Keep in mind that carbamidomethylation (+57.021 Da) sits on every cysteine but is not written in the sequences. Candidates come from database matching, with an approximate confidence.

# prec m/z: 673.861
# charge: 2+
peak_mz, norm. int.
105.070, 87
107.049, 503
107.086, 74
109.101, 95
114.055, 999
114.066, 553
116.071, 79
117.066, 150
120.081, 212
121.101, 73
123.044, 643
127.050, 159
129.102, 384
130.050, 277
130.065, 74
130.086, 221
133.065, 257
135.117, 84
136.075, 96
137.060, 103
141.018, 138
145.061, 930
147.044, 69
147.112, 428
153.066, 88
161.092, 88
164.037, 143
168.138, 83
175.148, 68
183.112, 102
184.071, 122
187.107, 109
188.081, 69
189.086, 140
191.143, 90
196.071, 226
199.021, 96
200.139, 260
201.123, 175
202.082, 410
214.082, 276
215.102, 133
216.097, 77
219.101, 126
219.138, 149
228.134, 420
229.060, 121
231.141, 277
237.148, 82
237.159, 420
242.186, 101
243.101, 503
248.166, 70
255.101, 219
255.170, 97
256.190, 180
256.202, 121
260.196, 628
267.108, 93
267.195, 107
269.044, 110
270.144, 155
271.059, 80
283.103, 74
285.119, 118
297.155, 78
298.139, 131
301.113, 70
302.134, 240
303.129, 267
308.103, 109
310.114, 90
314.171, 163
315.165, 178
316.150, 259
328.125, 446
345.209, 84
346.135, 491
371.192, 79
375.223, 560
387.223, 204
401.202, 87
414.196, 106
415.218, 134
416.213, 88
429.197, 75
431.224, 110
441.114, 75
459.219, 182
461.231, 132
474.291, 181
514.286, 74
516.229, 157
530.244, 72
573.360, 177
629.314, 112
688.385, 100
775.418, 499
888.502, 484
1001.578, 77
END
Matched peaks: 147.112 -> y1+, 260.196 -> y2+, 375.223 -> y3+, 474.291 -> y4+, 573.360 -> y5+, 688.385 -> y6+, 775.418 -> y7+, 888.502 -> y8+, 1001.578 -> y9+, 145.061 -> b1+, 346.135 -> b3+, 459.219 -> b4+, 129.102 -> y1-H2O+, 130.086 -> y1-NH3+, 242.186 -> y2-H2O+, 214.082 -> b2-H2O+, 328.125 -> b3-H2O+, 117.066 -> a1+, 431.224 -> a4+, 297.155 -> int. SNI-H2O, 298.139 -> int. LSD-H2O, 302.134 -> int. SDV, 314.171 -> int. DVV, 315.165 -> int. SNI, 316.150 -> int. LSD, 401.202 -> int. SDVV, 415.218 -> int. LSDV, 429.197 -> int. DVVD
Proposed peptides:
1. (+43.01)-TSNILSDVVDLK | high
Theoretical neutral mass: 1345.7089 Da; Share of listed intensity explained: 39%; Cleavages seen: 10 of 11; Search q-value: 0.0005; Precursor neutral mass: 1345.707 Da

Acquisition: The proteins had been digested by trypsin.